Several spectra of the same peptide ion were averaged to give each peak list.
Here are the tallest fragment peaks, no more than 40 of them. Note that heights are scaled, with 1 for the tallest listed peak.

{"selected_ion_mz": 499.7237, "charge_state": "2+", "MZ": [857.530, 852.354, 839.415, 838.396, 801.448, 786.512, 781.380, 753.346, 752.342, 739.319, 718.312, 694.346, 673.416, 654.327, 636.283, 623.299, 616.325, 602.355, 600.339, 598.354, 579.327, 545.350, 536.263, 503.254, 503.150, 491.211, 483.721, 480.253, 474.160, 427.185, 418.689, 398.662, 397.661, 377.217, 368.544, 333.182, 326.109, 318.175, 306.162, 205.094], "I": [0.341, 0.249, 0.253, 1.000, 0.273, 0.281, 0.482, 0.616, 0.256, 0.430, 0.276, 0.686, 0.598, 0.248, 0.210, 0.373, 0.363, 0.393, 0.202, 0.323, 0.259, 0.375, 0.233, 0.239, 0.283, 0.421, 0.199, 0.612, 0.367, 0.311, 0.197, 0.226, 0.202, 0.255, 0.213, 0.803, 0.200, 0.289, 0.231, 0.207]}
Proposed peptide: C(+57.02)GSN(+0.98)VFWK
Confidence: 99%
Modifications: carbamidomethylation on C1 and deamidation on N4
Elemental formula: C45H63N11O13S
Bond coverage: 6 of 7
Source protein: Photosystem I reaction center subunit N, chloroplastic (PSAN, O65107)
Position in protein: 104-111
Taxon: Zea mays
Order taken from the database: W7-K8
Fragment assignments:
| m/z | ion |
|---|---|
| 333.18 | y_2 +WK |
| 480.25 | y_3 +F |
| 579.33 | y_4 +V |
| 694.35 | y_5 +N(+0.98) |
| 781.38 | y_6 +S |
| 838.40 | y_7 +G |
| 491.21 | p-NH3++ |

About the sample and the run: Derived from Zea mays. Fragment ions were generated by CID.